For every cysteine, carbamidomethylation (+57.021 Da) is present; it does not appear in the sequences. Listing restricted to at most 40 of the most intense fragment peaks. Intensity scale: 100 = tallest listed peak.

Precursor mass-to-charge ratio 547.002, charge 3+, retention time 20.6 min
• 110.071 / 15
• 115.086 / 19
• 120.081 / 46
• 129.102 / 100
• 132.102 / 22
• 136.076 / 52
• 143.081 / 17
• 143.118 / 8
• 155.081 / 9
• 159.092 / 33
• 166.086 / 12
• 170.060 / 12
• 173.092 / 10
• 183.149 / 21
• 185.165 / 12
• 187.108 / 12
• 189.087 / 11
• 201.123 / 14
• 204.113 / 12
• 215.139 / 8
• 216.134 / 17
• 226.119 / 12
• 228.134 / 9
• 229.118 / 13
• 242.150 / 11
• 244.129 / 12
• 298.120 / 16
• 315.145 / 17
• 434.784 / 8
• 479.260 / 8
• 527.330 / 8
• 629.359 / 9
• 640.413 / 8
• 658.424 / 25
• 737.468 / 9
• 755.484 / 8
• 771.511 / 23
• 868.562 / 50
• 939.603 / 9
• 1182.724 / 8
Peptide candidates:
* AAVSKTAAAPIERIKL 99%
Mods: none
Chemical formula: C73H131N21O21
Theoretical neutral mass: 1637.9828 Da
Share of listed intensity explained: 34%
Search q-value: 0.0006
Order not shown by the fragments: S4-K5, T6-A7, E12-K15
Peaks accounted for: a2+ = 115.086, y1+ = 132.102, b2+ = 143.081, int. TAA-H2O = 226.119, b3+ = 242.150, int. TAA = 244.129, y7++ = 434.784, int. ERIK = 527.330, b7+ = 629.359, y5-H2O+ = 640.413, y5+ = 658.424, int. PIERIK = 737.468, y6+ = 771.511, y7+ = 868.562, y8+ = 939.603, y11+ = 1182.724

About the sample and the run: Sample source (organism): Medicago x varia. Peptides analyzed as is, no protease digest.